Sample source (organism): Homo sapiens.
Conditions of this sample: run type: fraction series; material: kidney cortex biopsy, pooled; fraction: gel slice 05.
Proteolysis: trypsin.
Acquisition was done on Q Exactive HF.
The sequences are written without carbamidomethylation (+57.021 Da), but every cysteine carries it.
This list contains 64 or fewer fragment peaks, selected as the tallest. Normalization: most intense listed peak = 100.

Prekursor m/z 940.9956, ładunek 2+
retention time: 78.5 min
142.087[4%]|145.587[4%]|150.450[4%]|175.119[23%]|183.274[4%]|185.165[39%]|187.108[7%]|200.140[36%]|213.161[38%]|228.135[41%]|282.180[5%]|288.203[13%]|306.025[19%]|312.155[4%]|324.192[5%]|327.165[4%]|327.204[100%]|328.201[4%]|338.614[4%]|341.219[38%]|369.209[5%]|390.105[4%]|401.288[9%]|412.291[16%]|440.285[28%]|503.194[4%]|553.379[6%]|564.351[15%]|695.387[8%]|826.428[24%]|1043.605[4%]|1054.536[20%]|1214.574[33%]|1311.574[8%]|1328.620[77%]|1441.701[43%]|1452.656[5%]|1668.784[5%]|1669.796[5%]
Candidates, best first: {"VINLLNCDIMMYILR": "confident"}
Mods: only the fixed ones | Calculated monoisotopic mass: 1879.9722 Da | Matched intensity: 87% | Bond coverage: 12 of 14 | Protein match: E3 ubiquitin-protein ligase UBR1 (UBR1, Q8IWV7) | Species: Homo sapiens | Neutral mass: 1879.977 Da
Identified fragments:
b3: 327.204
y10: 1328.620
y11: 1441.701
IN internal: 228.135
a2: 185.165
INL internal: 341.219
b2: 213.161
IN-CO internal: 200.140
y9: 1214.574
b4: 440.285
y6: 826.428
y1: 175.119
y8: 1054.536
a4: 412.291
y4: 564.351
y2: 288.203
y3: 401.288
y5: 695.387
y10-NH3: 1311.574
b5: 553.379
NCD internal: 390.105
LNCD internal: 503.194